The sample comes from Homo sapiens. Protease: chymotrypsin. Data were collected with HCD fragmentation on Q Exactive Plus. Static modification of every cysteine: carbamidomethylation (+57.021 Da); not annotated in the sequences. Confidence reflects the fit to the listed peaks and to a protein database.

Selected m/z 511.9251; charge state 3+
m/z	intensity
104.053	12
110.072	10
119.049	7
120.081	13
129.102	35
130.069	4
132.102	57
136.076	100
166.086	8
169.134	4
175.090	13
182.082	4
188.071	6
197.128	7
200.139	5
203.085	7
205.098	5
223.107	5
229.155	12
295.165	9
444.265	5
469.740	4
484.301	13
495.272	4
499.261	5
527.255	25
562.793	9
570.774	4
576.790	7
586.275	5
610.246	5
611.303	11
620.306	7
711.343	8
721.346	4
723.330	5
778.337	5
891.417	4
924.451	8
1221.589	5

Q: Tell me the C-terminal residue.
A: Leucine or isoleucine [L/I].

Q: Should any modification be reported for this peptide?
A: No modification to report.

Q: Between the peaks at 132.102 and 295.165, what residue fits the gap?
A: Taking the difference yields 163.063, in agreement with tyrosine (Y), residue mass 163.063.

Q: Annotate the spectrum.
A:
132.10 y1+
295.17 y2+
203.09 b2+
444.27 b4+
469.74 b8++
527.26 b9++
576.79 b10++
620.31 b11++
1221.59 b11-H2O+
611.30 b11-H2O++
175.09 a2+
200.14 internal AK
104.05 imm. M
110.07 imm. H
136.08 imm. Y

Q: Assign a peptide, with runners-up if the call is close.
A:
  MAKILEHDDVSYL [99%]

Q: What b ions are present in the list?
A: b2, b4, b8, b9, b10 and b11.

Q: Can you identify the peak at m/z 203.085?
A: You are looking at b2+ at m/z 203.085, which corresponds to the first 2 residues (MA), charge 1+.